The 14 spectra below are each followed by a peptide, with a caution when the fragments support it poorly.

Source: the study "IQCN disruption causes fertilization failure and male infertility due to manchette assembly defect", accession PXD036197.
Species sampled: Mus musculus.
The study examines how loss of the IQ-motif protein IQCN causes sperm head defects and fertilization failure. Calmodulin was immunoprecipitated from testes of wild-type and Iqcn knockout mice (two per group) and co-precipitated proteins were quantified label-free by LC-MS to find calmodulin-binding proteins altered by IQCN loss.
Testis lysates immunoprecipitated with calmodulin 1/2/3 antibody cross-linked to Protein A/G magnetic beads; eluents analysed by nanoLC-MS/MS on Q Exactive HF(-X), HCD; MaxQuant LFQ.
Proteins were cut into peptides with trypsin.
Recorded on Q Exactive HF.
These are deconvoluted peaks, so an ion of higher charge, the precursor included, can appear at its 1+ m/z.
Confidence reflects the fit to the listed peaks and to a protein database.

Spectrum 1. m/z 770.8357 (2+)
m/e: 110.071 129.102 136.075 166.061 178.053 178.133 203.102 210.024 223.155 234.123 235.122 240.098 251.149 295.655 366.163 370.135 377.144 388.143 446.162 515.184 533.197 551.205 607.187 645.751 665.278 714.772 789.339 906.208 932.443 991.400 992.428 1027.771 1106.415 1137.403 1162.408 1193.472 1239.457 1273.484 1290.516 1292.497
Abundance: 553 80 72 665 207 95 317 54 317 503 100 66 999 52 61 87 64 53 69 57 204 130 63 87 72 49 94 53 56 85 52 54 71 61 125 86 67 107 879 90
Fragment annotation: b2 at 251.15 | y11 at 1290.52 | imm(H) at 110.07 | a2 at 223.16 | y11-NH3 at 1273.48 | y10 at 1193.47 | y8 at 991.40 | y1-H2O at 129.10 | imm(Y) at 136.08 | y9 at 1106.42
Possible peptides:
* IHPSDSDTNYNQK plus a sodium ion in place of a proton (+21.982 Da), site not determined | 0.40

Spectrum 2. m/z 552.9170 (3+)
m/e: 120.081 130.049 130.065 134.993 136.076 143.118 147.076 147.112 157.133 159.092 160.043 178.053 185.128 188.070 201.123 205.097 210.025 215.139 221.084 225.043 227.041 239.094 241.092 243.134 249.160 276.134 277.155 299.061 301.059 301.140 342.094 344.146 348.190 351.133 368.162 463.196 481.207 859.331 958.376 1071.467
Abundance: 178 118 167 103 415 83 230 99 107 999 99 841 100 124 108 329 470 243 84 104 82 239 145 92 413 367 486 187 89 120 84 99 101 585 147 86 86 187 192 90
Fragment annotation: a2 at 215.14 | y8 at 958.38 | y7 at 859.33 | y3 at 348.19 | y1 at 147.11 | b2 at 243.13 | y9 at 1071.47
Possible peptides:
* LEDDILVMDDQNSK and a sodium ion in place of a proton (+21.982 Da), position not fixed by the fragments | 0.40

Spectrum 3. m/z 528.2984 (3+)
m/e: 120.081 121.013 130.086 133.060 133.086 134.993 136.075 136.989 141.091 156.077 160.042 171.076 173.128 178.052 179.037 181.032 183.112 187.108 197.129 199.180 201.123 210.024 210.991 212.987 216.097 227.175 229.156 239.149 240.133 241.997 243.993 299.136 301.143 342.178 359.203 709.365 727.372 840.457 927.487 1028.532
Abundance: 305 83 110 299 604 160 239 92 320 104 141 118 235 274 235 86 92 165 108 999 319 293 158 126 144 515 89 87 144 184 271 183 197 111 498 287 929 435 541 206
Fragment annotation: a2 at 199.18 | y7 at 727.37 | y9 at 927.49 | b2 at 227.18 | y3 at 359.20 | y8 at 840.46 | int IS at 201.12 | y7-H2O at 709.37 | int IS-CO at 173.13 | y10 at 1028.53 | int SGA at 216.10 | y3-NH3 at 342.18 | int VP at 197.13 | int IS-H2O at 183.11
Possible peptides:
* LLISGATSLE(-18.01)TGVPSR | 0.20
* LLISGATSLET(-18.01)GVPSR | 0.15
Too few site-determining ions to place the modification firmly.

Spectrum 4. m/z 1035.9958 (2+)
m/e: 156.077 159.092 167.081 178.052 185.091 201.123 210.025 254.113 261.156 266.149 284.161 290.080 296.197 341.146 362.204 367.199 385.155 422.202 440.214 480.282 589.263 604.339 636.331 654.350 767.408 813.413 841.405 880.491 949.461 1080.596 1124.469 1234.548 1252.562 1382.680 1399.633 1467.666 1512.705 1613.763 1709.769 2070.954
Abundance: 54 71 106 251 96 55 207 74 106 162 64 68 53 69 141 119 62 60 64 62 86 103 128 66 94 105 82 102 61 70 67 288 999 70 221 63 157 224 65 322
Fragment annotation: y11 at 1252.56 | y11-H2O at 1234.55 | y14 at 1613.76 | y12 at 1399.63 | int PSV-H2O at 266.15 | y13 at 1512.71 | y3 at 362.20 | y2 at 261.16 | int SP-H2O at 167.08 | y5 at 604.34 | int SP at 185.09 | b3-H2O at 254.11 | b4-H2O at 341.15 | b7-H2O at 654.35 | b16 at 1709.77 | int PSV at 284.16 | b5-H2O at 440.21 | b14 at 1467.67 | int VT at 201.12
Possible peptides:
* SSPSVTLFPPSSEELETNK, carrying a sodium ion in place of a proton (+21.982 Da) at an undetermined site | 0.40

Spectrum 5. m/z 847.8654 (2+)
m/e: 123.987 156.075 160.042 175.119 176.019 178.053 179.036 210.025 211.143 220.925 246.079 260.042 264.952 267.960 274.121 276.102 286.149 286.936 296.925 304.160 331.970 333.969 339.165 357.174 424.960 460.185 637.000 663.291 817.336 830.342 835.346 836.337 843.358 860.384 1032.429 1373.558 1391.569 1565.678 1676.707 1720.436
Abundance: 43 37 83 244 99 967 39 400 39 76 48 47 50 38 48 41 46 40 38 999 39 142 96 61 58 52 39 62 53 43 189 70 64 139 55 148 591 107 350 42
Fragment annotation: y2 at 304.16 | b13 at 1391.57 | y1 at 175.12 | b8 at 835.35 | b13-H2O at 1373.56 | y7 at 860.38 | y14 at 1565.68 | y7-NH3 at 843.36 | b6 at 663.29 | y9 at 1032.43 | b8-H2O at 817.34 | y2-H2O at 286.15 | int PL at 211.14
Possible peptides:
* ETAPLEGDQQQGDER and a sodium ion in place of a proton (+21.982 Da), position not fixed by the fragments | 0.35

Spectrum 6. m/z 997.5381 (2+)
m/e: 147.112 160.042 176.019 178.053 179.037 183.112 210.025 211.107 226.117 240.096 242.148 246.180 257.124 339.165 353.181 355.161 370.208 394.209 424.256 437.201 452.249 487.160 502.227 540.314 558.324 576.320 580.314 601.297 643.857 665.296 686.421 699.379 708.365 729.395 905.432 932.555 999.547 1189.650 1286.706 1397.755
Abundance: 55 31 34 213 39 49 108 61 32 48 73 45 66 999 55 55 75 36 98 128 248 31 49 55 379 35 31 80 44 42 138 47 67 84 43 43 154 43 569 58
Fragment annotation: none made
Possible peptides: no reliable match

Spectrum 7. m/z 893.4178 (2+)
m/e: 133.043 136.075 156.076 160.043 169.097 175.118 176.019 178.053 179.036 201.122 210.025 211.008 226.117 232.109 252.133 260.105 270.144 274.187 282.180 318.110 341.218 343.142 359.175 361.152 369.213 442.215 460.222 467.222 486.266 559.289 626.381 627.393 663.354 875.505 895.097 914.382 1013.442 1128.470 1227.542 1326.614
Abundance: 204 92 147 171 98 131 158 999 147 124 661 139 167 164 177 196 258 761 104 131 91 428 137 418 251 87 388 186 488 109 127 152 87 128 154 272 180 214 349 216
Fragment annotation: y2 at 274.19 | y4 at 486.27 | b3-H2O at 343.14 | b3 at 361.15 | b4 at 460.22 | y11 at 1227.54 | y8 at 914.38 | y12 at 1326.61 | y10 at 1128.47 | imm(C(cam)) at 133.04 | int C(+57.02)V at 260.11 | y9 at 1013.44 | int C(+57.02)V-CO at 232.11 | int C(+57.02)VV at 359.18 | y1 at 175.12 | b2 at 201.12 | b5 at 559.29 | b4-H2O at 442.22
Possible peptides:
* VTC(+57.02)VVVDVSE(-18.01)DDPDVR | 0.30
* VTC(+57.02)VVVDVSED(-18.01)DPDVR | 0.25
* VTC(+57.02)VVVDVSEDD(-18.01)PDVR | 0.25
Too few site-determining ions to place the modification firmly.

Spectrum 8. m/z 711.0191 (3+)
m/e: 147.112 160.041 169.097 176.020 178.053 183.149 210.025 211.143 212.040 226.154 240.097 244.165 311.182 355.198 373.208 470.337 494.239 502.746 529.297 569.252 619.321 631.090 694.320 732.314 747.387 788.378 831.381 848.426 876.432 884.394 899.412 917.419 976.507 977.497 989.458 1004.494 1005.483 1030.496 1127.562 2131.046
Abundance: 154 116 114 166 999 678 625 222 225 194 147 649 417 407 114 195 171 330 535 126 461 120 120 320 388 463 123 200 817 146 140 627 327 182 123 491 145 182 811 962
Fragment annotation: prec at 2131.05 | b8 at 876.43 | y11 at 1127.56 | int PI-CO at 183.15 | y2 at 244.17 | y9 at 917.42 | y5 at 529.30 | b9 at 1004.49 | y8 at 788.38 | b6 at 619.32 | b3 at 311.18 | y3-H2O at 355.20 | b7 at 747.39 | b9²⁺ at 502.75 | int PI at 211.14 | y2-H2O at 226.15 | y10 at 1030.50 | b9-NH3²⁺ at 494.24 | y1 at 147.11 | y9-H2O at 899.41 | y3 at 373.21
Possible peptides:
* GPRPPNQQ(+0.98)QPIEGSDGVEPK | 0.95
Monoisotopic mass: 2130.0342 Da; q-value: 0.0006; Stretches of unproven order: G1-R3, P4-N6, G13-D15, G16-V17

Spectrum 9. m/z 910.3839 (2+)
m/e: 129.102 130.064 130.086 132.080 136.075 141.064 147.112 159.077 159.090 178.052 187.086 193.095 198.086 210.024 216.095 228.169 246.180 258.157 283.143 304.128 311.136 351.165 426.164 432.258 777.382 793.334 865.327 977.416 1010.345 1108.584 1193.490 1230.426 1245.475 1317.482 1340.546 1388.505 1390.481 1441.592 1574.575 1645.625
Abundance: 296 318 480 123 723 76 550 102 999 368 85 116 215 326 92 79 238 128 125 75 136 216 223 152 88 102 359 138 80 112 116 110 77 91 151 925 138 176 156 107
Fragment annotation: imm(W) at 159.09 | b12 at 1388.51 | imm(Y) at 136.08 | y1 at 147.11 | y1-NH3 at 130.09 | y1-H2O at 129.10 | y2 at 246.18 | b3-H2O at 198.09 | y11 at 1441.59 | b13 at 1574.58 | y3 at 432.26 | y10 at 1340.55 | y7 at 977.42 | y9 at 1193.49 | b2 at 159.08 | b3 at 216.10 | y2-H2O at 228.17 | b2-H2O at 141.06
Possible peptides:
* ASGYTFTDYNMDWVK with a sodium ion in place of a proton (+21.982 Da); the site is not settled | 0.90

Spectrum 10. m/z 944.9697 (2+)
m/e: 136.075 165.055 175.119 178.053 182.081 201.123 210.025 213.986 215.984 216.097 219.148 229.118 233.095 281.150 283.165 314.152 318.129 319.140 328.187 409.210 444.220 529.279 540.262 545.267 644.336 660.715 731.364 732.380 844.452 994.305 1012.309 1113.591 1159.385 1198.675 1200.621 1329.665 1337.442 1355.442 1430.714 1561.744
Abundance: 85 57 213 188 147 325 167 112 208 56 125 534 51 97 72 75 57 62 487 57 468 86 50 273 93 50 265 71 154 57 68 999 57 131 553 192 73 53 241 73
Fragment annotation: y11 at 1113.59 | y12 at 1200.62 | b2 at 229.12 | b3 at 328.19 | y4 at 444.22 | a2 at 201.12 | y5 at 545.27 | y7 at 731.36 | y14 at 1430.71 | y1 at 175.12 | y13 at 1329.67 | y8 at 844.45 | y6 at 644.34 | y15 at 1561.74 | int TQ(+0.98)S at 318.13 | int MT at 233.10
Possible peptides:
* DIVMTQ(+0.98)SPATLSVTPGDR | 0.99
Monoisotopic mass: 1887.9248 Da; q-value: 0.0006; Stretches of unproven order: D1-I2, P8-T10, P15-D17

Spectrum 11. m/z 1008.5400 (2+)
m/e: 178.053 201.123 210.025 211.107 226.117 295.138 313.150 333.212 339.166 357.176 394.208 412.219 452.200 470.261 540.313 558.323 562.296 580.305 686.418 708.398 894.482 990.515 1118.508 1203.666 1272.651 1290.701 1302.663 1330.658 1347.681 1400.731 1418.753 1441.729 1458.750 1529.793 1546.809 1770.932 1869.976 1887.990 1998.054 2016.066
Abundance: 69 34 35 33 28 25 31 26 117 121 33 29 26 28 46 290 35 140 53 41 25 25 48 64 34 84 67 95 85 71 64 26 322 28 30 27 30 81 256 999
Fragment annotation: prec at 2016.07 | b13 at 1458.75 | y6 at 558.32 | b5-H2O at 580.31 | b3 at 357.18 | b3-H2O at 339.17 | b12 at 1330.66 | y13 at 1290.70 | a12 at 1302.66 | y14 at 1418.75 | y12 at 1203.67 | y7 at 686.42 | b10 at 1118.51 | y6-H2O at 540.31 | a2 at 201.12 | b2-H2O at 211.11 | int PGAS at 313.15 | b18 at 1869.98 | y15 at 1546.81 | int PGASV at 412.22 | y15-NH3 at 1529.79 | int PGA at 226.12 | b4 at 470.26 | b13-NH3 at 1441.73 | y3 at 333.21 | y17²⁺ at 894.48
Possible peptides:
* EVQLQQSGPELVKPGASVK plus a sodium ion in place of a proton (+21.982 Da), site not determined | 0.90

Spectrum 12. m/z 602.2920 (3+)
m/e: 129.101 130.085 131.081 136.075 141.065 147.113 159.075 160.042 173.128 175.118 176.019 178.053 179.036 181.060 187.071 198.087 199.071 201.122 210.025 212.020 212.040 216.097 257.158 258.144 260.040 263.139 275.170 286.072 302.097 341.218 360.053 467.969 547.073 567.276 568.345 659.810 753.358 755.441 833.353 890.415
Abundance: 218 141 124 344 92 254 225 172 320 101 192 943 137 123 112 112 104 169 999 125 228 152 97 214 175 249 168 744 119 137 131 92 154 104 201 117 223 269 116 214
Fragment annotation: imm(Y) at 136.08 | y1 at 147.11 | b2 at 159.08 | y5 at 753.36 | y1-H2O at 129.10 | y2-NH3 at 258.14 | y6 at 890.42 | y2 at 275.17 | y1-NH3 at 130.09 | a2 at 131.08 | y10²⁺ at 659.81 | y4 at 567.28 | y2-H2O at 257.16 | b2-H2O at 141.07
Possible peptides:
* ASQSISNNLHWYQ(+0.98)QK | 0.98
Monoisotopic mass: 1803.8540 Da; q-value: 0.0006; Stretches of unproven order: A1-S2, Q3-I5, S6-L9, Y12-Q13

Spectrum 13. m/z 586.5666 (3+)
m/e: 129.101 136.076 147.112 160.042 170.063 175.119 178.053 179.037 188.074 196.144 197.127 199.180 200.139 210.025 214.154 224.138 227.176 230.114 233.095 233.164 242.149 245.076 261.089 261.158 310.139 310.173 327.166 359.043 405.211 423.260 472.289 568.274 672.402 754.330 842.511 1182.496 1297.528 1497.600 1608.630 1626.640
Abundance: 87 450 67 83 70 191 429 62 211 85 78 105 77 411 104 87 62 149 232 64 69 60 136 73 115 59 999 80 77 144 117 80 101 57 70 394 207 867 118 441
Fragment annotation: y12 at 1497.60 | imm(Y) at 136.08 | y13 at 1626.64 | a2 at 233.10 | y10 at 1297.53 | y1 at 175.12 | b2 at 261.09 | y13-H2O at 1608.63 | y5 at 754.33
Possible peptides:
* MEAEDAATYYC(+57.02)QQR and a sodium ion in place of a proton (+21.982 Da), position not fixed by the fragments | 0.40

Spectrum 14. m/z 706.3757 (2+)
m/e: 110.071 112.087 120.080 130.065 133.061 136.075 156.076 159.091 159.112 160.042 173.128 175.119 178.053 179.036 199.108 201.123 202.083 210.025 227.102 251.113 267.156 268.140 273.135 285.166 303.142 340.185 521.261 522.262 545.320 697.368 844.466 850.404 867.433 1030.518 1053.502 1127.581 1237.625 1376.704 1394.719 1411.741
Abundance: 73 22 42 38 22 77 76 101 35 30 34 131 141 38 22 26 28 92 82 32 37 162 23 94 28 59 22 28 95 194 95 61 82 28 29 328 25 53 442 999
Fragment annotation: prec at 1411.74 | y10 at 1127.58 | prec-H2O²⁺ at 697.37 | b2-NH3 at 268.14 | y1 at 175.12 | imm(W) at 159.09 | y4 at 545.32 | y7 at 844.47 | b2 at 285.17 | b8 at 867.43 | b8-NH3 at 850.40 | b2-H2O at 267.16 | b9 at 1053.50 | y9 at 1030.52 | b11 at 1237.63 | imm(R-NH3) at 112.09
Possible peptides:
* QRPGQ(+0.98)GLEWIAR | 0.95
Monoisotopic mass: 1410.7368 Da; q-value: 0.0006; Stretches of unproven order: Q1-R2, G4-Q5, G6-E8, I10-A11